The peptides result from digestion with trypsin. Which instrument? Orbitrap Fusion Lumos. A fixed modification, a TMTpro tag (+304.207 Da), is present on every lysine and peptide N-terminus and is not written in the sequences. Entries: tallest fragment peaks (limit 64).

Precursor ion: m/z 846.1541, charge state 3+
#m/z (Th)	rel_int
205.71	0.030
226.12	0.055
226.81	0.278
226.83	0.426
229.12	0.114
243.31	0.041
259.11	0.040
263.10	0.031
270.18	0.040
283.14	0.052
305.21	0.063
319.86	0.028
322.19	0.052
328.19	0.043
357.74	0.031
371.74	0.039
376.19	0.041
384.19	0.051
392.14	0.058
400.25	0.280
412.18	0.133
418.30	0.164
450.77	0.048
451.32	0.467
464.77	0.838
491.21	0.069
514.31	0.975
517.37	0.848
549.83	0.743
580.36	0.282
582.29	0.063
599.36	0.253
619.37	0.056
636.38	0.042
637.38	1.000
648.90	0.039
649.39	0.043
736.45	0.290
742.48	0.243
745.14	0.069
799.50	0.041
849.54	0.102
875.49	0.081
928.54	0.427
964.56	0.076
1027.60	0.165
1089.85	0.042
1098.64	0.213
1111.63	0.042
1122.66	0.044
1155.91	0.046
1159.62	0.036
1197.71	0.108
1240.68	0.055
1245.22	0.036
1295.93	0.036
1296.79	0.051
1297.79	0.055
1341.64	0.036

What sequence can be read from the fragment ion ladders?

The precursor m/z of 846.1541 at charge 3+ translates to a neutral mass of 2535.440 Da.

y ions: C-terminus first, starting mass water plus a proton (19.018):
y1 451.32: +432.30 = K(+304.21)
y2 580.36: +129.04 = E
y3 637.38: +57.02 = G
y4 736.45: +99.07 = V
y5 849.54: +113.09 = L/I
y6 964.56: +115.02 = D
y7 1111.63: +147.07 = F
y8 1240.68: +129.05 = E
From the last y ion to the intact peptide (MH+): 1295.77 = an unresolved gap

The b series is read from the N-terminus and starts from a proton (1.007):
b1 418.30: +417.29 = L/I with the terminal +304.21
b2 517.37: +99.07 = V
b4 742.48: +225.11 = a gap that may be P + Q (this step gives no order)
b5 799.50: +57.02 = G
b6 928.54: +129.04 = E
b7 1027.60: +99.06 = V
b8 1098.64: +71.04 = A
b9 1197.71: +99.07 = V
b10 1296.79: +99.08 = V

These singly charged ions give only part of the sequence: LV{225.11}GEVAVVEFDLVGEK. L stands for leucine or isoleucine, which have the same mass.

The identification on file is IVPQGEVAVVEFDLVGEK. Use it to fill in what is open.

PQ weighs 225.111, for the gap of 225.11.
Calculated mass 2535.445 Da; observed 2535.440 Da.

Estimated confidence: 99%
Fragment matches: 226.12 internal PQ; 229.12 internal EV; 263.10 internal FD; 270.18 internal VAV; 283.14 internal PQG; 305.21 tag ion; 328.19 internal VVE; 376.19 internal VEF; 392.14 internal EFD; 412.18 internal PQGE; 418.30 b1; 451.32 y1; 491.21 internal VEFD; 517.37 b2; 580.36 y2; 582.29 internal PQGEVA; 619.37 y3-18; 637.38 y3; 736.45 y4; 742.48 b4; 799.50 b5; 849.54 y5; 928.54 b6; 964.56 y6; 1027.60 b7; 1098.64 b8; 1111.63 y7; 1197.71 b9; 1240.68 y8; 1296.79 b10; 1297.79 b10 13C